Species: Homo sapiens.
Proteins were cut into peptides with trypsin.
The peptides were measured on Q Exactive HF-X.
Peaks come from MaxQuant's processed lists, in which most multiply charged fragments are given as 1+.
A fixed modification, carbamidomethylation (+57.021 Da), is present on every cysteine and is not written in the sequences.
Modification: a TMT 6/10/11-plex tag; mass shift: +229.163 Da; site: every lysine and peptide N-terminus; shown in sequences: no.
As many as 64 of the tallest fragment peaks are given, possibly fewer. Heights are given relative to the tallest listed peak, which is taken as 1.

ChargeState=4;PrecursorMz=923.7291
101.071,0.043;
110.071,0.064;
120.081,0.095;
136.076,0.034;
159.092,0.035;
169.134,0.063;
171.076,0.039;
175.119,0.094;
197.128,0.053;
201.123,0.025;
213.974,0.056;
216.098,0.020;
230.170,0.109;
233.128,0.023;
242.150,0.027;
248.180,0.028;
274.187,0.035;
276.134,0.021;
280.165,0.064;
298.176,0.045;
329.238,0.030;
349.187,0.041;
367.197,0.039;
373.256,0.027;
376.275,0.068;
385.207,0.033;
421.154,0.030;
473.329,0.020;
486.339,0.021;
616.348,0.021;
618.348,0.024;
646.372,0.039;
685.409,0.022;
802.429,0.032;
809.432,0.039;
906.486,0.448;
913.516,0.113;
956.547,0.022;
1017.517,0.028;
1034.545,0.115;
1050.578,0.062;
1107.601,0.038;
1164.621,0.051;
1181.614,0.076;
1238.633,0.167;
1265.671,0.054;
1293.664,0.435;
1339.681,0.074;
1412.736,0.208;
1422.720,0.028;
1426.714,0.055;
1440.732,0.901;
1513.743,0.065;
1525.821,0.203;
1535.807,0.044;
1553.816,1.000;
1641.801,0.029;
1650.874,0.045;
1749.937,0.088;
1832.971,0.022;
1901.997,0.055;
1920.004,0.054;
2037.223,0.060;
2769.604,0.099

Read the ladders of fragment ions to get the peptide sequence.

Since the precursor at m/z 923.7291 has charge 4+, its neutral mass is 3690.887 Da.

y ions read from the C-terminal end; the starting point is water plus a proton (19.018):
y1 175.119: +156.101 = R
y2 274.187: +99.068 = V
y3 373.256: +99.069 = V
y4 486.339: +113.083 = L/I
y5 646.372: +160.033 = C(+57.02)
y6 809.432: +163.060 = Y
y7 906.486: +97.054 = P
y8 1034.545: +128.059 = Q
y9 1181.614: +147.069 = F
y10 1238.633: +57.019 = G
y11 1339.681: +101.048 = T
y12 1426.714: +87.033 = S
y13 1513.743: +87.029 = S
y14 1641.801: +128.058 = Q
Last y ion to MH+: 2050.09 = an unassigned stretch

Reading the b ions from the N-terminus, with a proton (1.007) as the start:
b1 329.238: +328.231 = V with the terminal +229.16
b ion 685.409: +356.171 = an unassigned stretch
b ion 913.516: +228.107 = a gap consistent with D + L/I, or E + V, or M + P
b ion 1050.578: +137.062 = H
b ion 1107.601: +57.023 = G
b ion 1164.621: +57.020 = G
b ion 1293.664: +129.043 = E
b ion 1440.732: +147.068 = F
b ion 1553.816: +113.084 = L/I
b ion 1650.874: +97.058 = P
b ion 1749.937: +99.063 = V

The complement of y 1641.801 lies 301.16 from b 1749.937: an unassigned stretch

These steps get as far as V(356.171 Da)(228.107 Da)HGGEFLPV(301.16 Da)QSSTGFQPYCLVVR, leaving the gaps open. L stands for leucine or isoleucine, which have the same mass.

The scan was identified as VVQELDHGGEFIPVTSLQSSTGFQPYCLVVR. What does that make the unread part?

VQE accounts for the 356.171 gap (calc. 356.170).
LD accounts for the 228.107 gap (calc. 228.111).
TSL accounts for the 301.16 gap (calc. 301.164).
The peptide's calculated mass is 3690.892 Da.

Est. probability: 0.99
Annotation: 101.071 imm. Q | 110.071 imm. H | 120.081 imm. F | 136.076 imm. Y | 169.134 internal PV-CO | 175.119 y1 | 197.128 internal PV | 201.123 internal VT | 216.098 internal QS | 230.170 intact tag | 242.150 internal LQ | 274.187 y2 | 276.134 internal FQ | 280.165 internal PVT-H2O | 298.176 internal PVT | 329.238 b1 | 373.256 y3 | 385.207 internal PVTS | 421.154 internal PYC | 486.339 y4 | 646.372 y5 | 685.409 b4 | 809.432 y6 | 906.486 y7 | 913.516 b6 | 1017.517 y8-NH3 | 1034.545 y8 | 1050.578 b7 | 1107.601 b8 | 1164.621 b9 | 1181.614 y9 | 1238.633 y10 | 1265.671 a10 | 1293.664 b10 | 1339.681 y11 | 1412.736 a11 | 1422.720 b11-H2O | 1426.714 y12 | 1440.732 b11 | 1513.743 y13 | 1525.821 a12 | 1535.807 b12-H2O | 1553.816 b12 | 1641.801 y14 | 1650.874 b13 | 1749.937 b14 | 1832.971 b15-H2O | 1920.004 b16-H2O